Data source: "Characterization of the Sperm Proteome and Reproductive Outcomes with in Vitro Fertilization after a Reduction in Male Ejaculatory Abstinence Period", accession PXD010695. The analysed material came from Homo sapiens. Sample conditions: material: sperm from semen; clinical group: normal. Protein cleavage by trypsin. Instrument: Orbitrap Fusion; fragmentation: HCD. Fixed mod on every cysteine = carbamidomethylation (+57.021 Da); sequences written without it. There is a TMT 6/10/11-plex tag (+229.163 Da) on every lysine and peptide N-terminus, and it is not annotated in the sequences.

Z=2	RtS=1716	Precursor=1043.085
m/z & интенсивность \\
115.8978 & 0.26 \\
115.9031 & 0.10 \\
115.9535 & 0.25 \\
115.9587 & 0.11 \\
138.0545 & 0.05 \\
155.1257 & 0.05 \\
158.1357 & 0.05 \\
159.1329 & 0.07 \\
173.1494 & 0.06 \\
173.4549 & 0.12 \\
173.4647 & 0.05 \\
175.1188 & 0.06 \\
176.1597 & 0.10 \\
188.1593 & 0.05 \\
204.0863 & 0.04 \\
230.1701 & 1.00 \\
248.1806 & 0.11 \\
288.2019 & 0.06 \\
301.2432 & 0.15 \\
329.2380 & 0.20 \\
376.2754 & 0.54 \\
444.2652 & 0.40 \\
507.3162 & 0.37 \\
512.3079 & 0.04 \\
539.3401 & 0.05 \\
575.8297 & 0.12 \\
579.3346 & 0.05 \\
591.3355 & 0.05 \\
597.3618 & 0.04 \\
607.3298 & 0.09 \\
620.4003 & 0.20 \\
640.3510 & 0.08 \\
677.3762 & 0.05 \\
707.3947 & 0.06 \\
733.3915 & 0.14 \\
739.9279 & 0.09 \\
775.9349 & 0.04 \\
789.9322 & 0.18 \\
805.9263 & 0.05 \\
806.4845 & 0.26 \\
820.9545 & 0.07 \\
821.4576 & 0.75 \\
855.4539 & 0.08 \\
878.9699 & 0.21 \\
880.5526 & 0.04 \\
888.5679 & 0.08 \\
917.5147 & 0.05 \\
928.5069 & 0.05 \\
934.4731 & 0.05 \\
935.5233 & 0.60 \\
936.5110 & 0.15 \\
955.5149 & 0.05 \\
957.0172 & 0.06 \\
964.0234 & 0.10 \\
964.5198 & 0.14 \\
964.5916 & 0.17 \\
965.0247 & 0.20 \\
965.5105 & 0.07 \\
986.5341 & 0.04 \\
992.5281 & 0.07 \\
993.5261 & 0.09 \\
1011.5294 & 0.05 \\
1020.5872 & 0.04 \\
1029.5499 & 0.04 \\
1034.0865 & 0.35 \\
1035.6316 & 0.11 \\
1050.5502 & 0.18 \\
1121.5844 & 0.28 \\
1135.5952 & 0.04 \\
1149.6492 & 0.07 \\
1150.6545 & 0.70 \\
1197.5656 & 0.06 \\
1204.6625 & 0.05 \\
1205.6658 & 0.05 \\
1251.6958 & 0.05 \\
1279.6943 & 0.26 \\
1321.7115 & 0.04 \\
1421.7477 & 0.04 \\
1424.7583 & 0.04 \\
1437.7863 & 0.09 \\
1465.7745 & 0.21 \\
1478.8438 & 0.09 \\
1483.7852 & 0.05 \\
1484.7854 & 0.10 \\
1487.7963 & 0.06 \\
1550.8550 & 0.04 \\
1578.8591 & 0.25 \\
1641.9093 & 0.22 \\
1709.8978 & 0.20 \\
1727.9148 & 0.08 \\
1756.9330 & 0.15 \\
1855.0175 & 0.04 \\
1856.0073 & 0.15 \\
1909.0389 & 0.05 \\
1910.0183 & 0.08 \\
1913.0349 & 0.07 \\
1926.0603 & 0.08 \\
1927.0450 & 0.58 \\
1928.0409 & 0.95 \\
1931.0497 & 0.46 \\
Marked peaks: {"376.2754": "y1 +K", "507.3162": "y2 +M", "620.4003": "y3 +L", "806.4845": "y4 +W", "935.5233": "y5 +E", "1050.5502": "y6 +D", "1121.5844": "y7 +A", "1478.8438": "y8 +K", "739.9279": "y8^2", "1641.9093": "y9 +Y", "821.4576": "y9^2", "1756.9330": "y10 +D", "878.9699": "y10^2", "329.2380": "b1 +V", "444.2652": "b2 +D", "607.3298": "b3 +Y", "964.5916": "b4 +K", "1035.6316": "b5 +A", "1150.6545": "b6 +D", "575.8297": "b6^2", "1279.6943": "b7 +E", "640.3510": "b7^2", "1465.7745": "b8 +W", "733.3915": "b8^2", "1578.8591": "b9 +L", "789.9322": "b9^2", "1709.8978": "b10 +M", "855.4539": "b10^2", "917.5147": "y5-18", "301.2432": "a1", "579.3346": "a3", "1251.6958": "a7", "1437.7863": "a8", "1550.8550": "a9", "1034.0865": "precursor-18^2", "707.3947": "int. DYKA", "230.1701": "tag ion"}
Top hit: VDYKADEWLMK, high, 99%
Backbone bonds with an ion: 10 of 10
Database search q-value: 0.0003
Observed mass: 2084.155 Da
Stretches of unproven order: none